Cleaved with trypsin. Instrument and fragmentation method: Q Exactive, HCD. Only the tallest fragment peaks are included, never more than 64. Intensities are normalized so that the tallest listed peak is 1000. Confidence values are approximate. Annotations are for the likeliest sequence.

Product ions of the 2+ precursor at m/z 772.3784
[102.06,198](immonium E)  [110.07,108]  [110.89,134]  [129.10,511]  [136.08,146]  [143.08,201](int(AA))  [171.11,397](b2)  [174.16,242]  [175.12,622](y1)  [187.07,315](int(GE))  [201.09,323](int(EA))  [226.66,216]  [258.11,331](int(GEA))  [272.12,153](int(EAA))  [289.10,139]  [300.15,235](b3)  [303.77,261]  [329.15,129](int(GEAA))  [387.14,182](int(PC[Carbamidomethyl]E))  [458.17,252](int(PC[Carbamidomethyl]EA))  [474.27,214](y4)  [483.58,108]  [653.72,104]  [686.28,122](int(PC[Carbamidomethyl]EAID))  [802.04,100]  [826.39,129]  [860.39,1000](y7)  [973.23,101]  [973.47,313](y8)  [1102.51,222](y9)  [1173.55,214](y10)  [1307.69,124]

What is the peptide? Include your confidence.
{"LGEAAELPC[Carbamidomethyl]EAIDR": "high"}

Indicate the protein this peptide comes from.
Protein borderless (bdl, Q9U4G1), residues 355 to 368.